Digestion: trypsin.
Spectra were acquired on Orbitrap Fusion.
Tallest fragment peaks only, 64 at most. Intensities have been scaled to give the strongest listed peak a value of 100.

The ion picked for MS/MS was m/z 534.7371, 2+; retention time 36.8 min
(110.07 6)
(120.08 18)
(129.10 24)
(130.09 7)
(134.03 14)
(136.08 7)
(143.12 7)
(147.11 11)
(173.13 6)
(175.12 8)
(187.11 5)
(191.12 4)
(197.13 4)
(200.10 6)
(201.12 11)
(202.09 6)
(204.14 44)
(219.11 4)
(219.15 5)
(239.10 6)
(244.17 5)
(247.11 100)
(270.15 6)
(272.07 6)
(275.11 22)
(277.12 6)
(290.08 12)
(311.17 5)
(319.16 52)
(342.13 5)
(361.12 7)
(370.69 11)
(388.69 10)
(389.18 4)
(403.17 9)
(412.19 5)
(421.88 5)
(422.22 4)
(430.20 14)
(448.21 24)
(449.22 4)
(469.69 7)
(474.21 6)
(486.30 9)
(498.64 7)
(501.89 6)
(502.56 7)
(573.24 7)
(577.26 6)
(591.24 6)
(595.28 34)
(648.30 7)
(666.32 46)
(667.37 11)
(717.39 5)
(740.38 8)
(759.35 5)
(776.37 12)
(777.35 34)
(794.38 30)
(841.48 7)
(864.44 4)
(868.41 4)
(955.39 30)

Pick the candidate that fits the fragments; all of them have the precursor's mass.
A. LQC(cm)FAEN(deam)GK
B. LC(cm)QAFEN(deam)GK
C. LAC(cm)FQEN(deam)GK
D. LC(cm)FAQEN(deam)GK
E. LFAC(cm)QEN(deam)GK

LC(cm)QAFEN(deam)GK, candidate B. Totals of matched b and y ions: 7 for A, 11 for B, 5 for C, 7 for D and 5 for E.

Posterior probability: 99%
Fragment annotation: 120.08 [F immonium], 129.10 [y1-H2O+], 130.09 [y1-NH3+], 147.11 [y1+], 187.11 [y2-NH3+], 191.12 [AF-CO internal], 200.10 [QA internal], 204.14 [y2+], 219.11 [AF internal], 247.11 [a2+], 275.11 [b2+], 277.12 [FE internal], 290.08 [C(cm)Q internal], 319.16 [y3+], 361.12 [C(cm)QA internal], 388.69 [y7-H2O++], 389.18 [y7-NH3++], 403.17 [b3+], 430.20 [y4-H2O+], 448.21 [y4+], 469.69 [y8-NH3++], 474.21 [b4+], 577.26 [y5-H2O+], 595.28 [y5+], 648.30 [y6-H2O+], 666.32 [y6+], 776.37 [y7-H2O+], 777.35 [y7-NH3+], 794.38 [y7+], 955.39 [y8+]